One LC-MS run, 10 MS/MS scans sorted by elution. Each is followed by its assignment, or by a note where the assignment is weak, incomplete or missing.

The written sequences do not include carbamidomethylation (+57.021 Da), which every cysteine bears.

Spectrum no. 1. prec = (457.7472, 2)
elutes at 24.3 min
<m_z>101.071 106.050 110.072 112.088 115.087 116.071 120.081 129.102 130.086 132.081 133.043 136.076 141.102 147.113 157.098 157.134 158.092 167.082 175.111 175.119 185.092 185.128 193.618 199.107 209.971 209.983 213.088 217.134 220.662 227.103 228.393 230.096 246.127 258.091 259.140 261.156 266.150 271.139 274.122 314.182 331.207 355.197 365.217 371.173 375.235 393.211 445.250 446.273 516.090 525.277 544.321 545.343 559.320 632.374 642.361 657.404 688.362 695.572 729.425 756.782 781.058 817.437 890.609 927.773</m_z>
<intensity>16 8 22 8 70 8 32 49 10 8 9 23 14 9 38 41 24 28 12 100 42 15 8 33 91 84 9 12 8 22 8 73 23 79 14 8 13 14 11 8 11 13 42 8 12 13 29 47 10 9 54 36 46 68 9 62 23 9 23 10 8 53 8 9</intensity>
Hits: {"PCIVNGVR": 0.99}
Mods: only the fixed ones | Share of listed intensity explained: 31% | Bond coverage: 6 of 7 | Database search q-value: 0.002
Peak identities:
R-NH3 immonium: 112.088
C(cam) immonium: 133.043
y1-NH3+: 158.092
y1+: 175.119
a2+: 230.096
b2+: 258.091
VNG internal: 271.139
y3-NH3+: 314.182
y3+: 331.207
b3+: 371.173
y4+: 445.250
y5+: 544.321
y6+: 657.404
y7+: 817.437

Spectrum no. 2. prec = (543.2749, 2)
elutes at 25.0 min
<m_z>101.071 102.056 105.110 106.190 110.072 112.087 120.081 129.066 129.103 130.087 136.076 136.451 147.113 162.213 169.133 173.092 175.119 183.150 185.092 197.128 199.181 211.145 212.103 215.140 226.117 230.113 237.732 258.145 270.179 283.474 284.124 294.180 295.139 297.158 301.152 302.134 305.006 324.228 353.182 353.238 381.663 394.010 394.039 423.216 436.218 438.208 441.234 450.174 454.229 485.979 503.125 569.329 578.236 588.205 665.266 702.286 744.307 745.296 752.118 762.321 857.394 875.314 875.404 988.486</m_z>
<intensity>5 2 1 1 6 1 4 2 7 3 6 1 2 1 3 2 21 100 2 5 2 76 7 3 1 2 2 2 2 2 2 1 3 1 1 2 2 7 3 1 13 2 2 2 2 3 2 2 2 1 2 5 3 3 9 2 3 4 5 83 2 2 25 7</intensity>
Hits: {"PILPSQCDR": 0.99}
Mods: only the fixed ones | Share of listed intensity explained: 77% | Bond coverage: 7 of 8 | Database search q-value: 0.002
Peak identities:
Q immonium: 101.071
R-NH3 immonium: 112.087
y1+: 175.119
a2+: 183.150
PS internal: 185.092
b2+: 211.145
b3+: 324.228
y6++: 381.663
y7++: 438.208
y3+: 450.174
y4+: 578.236
PSQCD internal: 588.205
y5+: 665.266
y6-H2O+: 744.307
y6-NH3+: 745.296
y6+: 762.321
y7-H2O+: 857.394
y7+: 875.404
y8+: 988.486

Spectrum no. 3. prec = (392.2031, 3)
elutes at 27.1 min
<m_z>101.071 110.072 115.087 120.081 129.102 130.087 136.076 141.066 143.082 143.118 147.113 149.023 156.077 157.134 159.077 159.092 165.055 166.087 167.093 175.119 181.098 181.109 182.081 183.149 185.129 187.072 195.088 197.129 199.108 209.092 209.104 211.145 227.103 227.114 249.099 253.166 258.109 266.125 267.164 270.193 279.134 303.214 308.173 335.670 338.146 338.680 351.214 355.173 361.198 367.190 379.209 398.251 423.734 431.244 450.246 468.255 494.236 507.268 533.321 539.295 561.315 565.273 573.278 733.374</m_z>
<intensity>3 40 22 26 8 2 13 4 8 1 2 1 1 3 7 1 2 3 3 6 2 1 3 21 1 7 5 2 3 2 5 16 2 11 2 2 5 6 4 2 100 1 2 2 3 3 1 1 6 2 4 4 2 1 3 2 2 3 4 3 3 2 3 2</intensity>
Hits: {"AADALGHALQHA": 0.99}
Mods: none | Share of listed intensity explained: 30% | Bond coverage: 9 of 11 | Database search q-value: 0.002
Peak identities:
Q immonium: 101.071
H immonium: 110.072
a2+: 115.087
b2+: 143.082
y2-H2O+: 209.104
y2+: 227.114
b3+: 258.109
GHA internal: 266.125
LGH internal: 308.173
y3-NH3+: 338.146
y6++: 338.680
y3+: 355.173
y7++: 367.190
LQH internal: 379.209
y8++: 423.734
y4-H2O+: 450.246
y4+: 468.255
y5+: 539.295
y7+: 733.374

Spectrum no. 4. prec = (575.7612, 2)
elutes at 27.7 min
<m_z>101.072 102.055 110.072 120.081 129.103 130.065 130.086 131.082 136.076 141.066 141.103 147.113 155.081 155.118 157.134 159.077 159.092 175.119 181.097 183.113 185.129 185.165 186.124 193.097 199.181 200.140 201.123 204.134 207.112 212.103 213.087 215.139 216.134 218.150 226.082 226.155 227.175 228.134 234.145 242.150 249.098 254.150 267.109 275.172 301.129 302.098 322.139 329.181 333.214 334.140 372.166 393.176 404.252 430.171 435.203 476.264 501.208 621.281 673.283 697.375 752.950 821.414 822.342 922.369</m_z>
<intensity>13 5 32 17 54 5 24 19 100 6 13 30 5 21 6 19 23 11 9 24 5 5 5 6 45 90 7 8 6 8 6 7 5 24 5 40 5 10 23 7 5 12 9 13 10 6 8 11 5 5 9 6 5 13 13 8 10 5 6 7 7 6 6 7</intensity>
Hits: {"TGYAYHEPNV": 0.45}
Peak identities:
E immonium: 102.055
H immonium: 110.072
a2+: 131.082
Y immonium: 136.076
b2-H2O+: 141.066
b2+: 159.077
b3+: 322.139
y3+: 329.181
AYH internal: 372.166
b4+: 393.176
YHE internal: 430.171
AYHE internal: 501.208
b7+: 822.342

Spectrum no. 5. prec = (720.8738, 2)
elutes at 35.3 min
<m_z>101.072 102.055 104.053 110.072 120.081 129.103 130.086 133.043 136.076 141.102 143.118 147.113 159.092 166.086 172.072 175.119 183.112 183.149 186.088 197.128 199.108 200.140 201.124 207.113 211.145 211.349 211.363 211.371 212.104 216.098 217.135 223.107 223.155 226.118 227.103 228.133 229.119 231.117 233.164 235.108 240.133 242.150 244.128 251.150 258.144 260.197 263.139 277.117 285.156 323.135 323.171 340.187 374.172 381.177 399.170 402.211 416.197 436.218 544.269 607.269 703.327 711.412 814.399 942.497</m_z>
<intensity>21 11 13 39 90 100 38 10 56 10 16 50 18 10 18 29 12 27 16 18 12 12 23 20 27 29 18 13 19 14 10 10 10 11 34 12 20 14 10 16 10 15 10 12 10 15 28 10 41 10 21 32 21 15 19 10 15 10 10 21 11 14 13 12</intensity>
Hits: {"LDGNVKYEDFIK": 0.65}
Peak identities:
E immonium: 102.055
F immonium: 120.081
y1-H2O+: 129.103
y1-NH3+: 130.086
Y immonium: 136.076
y1+: 147.113
a2+: 201.124
b2+: 229.119
a3+: 258.144
y2+: 260.197
y6+: 814.399
y7+: 942.497

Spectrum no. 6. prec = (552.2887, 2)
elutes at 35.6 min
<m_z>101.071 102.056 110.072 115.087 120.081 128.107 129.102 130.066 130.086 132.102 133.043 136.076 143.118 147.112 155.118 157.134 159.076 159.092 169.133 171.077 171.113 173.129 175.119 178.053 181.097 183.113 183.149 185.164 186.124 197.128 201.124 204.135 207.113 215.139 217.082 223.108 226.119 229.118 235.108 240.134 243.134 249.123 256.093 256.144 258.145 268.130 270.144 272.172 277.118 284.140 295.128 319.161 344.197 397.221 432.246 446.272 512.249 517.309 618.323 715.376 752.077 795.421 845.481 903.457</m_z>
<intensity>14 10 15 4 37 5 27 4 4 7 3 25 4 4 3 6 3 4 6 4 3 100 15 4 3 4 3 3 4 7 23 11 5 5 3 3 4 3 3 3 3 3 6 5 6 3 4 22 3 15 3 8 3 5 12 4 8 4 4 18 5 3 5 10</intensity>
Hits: {"TVSTPWLDGK": 0.99}
Mods: none | Share of listed intensity explained: 45% | Bond coverage: 7 of 9 | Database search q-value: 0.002
Peak identities:
y1-H2O+: 129.102
y1-NH3+: 130.086
y1+: 147.112
W immonium: 159.092
a2+: 173.129
b2-H2O+: 183.113
y2-H2O+: 186.124
b2+: 201.124
y2+: 204.135
b3-H2O+: 270.144
y3+: 319.161
PWL internal: 397.221
y4+: 432.246
PWLD internal: 512.249
y5+: 618.323
y6+: 715.376
y8+: 903.457

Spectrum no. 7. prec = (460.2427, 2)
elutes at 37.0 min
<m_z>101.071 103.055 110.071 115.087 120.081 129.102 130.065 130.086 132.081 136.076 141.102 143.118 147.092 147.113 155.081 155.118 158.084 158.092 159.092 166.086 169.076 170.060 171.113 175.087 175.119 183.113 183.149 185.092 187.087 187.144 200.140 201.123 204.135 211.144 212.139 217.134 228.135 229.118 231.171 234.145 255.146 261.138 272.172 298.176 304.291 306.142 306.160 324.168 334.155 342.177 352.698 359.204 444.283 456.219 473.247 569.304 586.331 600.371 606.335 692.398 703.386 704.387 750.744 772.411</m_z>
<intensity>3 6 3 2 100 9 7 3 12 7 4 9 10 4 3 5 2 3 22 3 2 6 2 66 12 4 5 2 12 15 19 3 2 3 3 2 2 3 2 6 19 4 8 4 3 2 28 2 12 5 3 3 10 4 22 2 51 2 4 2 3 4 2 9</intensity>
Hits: {"FWLNSPR": 0.99}
Mods: none | Share of listed intensity explained: 54% | Bond coverage: 6 of 6 | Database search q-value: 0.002
Peak identities:
F immonium: 120.081
y1-NH3+: 158.092
W immonium: 159.092
y1+: 175.119
SP internal: 185.092
LN-CO internal: 200.140
LN internal: 228.135
y2-NH3+: 255.146
y2+: 272.172
a2+: 306.160
b2+: 334.155
y3-NH3+: 342.177
y3+: 359.204
y4-NH3+: 456.219
y4+: 473.247
y5-NH3+: 569.304
y5+: 586.331
y6+: 772.411

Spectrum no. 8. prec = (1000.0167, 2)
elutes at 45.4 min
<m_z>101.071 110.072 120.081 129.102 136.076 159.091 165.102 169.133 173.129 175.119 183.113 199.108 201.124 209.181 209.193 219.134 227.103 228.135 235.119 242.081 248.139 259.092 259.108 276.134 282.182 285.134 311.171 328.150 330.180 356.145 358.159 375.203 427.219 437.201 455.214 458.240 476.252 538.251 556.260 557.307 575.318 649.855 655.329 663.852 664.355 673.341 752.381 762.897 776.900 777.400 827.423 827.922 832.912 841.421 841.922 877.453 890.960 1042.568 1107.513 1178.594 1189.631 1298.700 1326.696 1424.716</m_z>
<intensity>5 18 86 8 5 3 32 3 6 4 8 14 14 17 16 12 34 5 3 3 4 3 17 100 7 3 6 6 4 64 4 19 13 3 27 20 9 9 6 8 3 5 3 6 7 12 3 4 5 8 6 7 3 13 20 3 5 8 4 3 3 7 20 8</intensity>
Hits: {"FQVTVPVRDFHPEEVTV": 0.99}
Mods: none | Share of listed intensity explained: 77% | Bond coverage: 10 of 16 | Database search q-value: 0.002
Peak identities:
Q immonium: 101.071
H immonium: 110.072
F immonium: 120.081
PE-CO internal: 199.108
y2-H2O+: 201.124
y2+: 219.134
PE internal: 227.103
QV internal: 228.135
HP internal: 235.119
a2+: 248.139
EE internal: 259.092
b2-NH3+: 259.108
b2+: 276.134
FH internal: 285.134
PEE internal: 356.145
EEV internal: 358.159
b3+: 375.203
PEEV internal: 455.214
b4-H2O+: 458.240
b4+: 476.252
RDFH internal: 556.260
b5-H2O+: 557.307
b5+: 575.318
y6-H2O+: 655.329
b11++: 663.852
b11++ 13C: 664.355
y6+: 673.341
PVRDFH internal: 752.381
b13++: 776.900
b13++ 13C: 777.400
b14-NH3++: 832.912
b14++: 841.421
b14++ 13C: 841.922
b15++: 890.960
b9+: 1042.568
b10+: 1189.631
a11+: 1298.700
b11+: 1326.696
y12+: 1424.716

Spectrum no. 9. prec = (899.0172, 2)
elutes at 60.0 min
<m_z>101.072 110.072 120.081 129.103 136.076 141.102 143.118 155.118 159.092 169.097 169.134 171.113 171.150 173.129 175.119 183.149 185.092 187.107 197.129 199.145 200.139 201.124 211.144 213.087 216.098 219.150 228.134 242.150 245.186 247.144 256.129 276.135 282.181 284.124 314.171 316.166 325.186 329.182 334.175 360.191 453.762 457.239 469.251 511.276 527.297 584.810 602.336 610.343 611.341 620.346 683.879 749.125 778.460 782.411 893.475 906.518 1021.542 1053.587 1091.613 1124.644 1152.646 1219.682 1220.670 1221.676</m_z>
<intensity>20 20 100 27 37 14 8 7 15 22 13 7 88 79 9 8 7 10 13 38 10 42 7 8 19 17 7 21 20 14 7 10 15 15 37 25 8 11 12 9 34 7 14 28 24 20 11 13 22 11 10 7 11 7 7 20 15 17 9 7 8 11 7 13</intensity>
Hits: {"VVDPASGRPVLQFVSIL": 0.70}
Peak identities:
Q immonium: 101.072
F immonium: 120.081
a2+: 171.150
b2+: 199.145
ASG internal: 216.098
y2+: 245.186
PAS internal: 256.129
DPA internal: 284.124
b3+: 314.171
FVS-H2O internal: 316.166
FVS internal: 334.175
PASGR internal: 469.251
b12++: 610.343
b13++: 683.879
b8+: 782.411
b11+: 1091.613
b12+: 1219.682

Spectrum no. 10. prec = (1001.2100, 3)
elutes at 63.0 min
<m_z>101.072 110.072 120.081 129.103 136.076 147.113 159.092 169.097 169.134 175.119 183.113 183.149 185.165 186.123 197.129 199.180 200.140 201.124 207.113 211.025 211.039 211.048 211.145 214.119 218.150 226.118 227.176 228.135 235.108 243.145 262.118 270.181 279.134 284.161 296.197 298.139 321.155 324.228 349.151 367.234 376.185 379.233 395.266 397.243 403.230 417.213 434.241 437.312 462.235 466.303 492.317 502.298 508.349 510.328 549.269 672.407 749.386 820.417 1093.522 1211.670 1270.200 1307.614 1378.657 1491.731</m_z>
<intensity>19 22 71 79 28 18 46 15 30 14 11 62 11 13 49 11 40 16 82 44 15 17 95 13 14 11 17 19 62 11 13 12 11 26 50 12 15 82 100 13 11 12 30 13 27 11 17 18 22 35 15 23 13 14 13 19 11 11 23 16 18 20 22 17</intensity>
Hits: {"SFNLPVVVAVNKFGTDTPAELEAVVNAAK as its M+1 isotope": 0.90}
Mods: none | Share of listed intensity explained: 45% | Bond coverage: 9 of 28 | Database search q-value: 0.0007
Peak identities:
F immonium: 120.081
y1-H2O+: 129.103
y1+: 147.113
y2-H2O+: 200.140
y2-NH3+: 201.124
a2+: 207.113
y2+: 218.150
b2+: 235.108
VVA internal: 270.181
PVV internal: 296.197
PAE internal: 298.139
a3+: 321.155
b3+: 349.151
PVVV internal: 395.266
y4+: 403.230
a4+: 434.241
b4+: 462.235
PVVVA internal: 466.303
y5+: 502.298
y7+: 672.407
y12+: 1211.670
y25++: 1270.200

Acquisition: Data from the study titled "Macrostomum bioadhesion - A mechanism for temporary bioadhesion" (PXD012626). Organism(s): Macrostomum lignano. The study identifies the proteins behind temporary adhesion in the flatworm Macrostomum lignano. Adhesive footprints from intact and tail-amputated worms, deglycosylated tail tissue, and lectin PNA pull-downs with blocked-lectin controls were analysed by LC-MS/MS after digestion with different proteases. Sample details: strain: DV1. The proteins underwent trypsin digestion. Instrument: Q Exactive; fragmentation: HCD.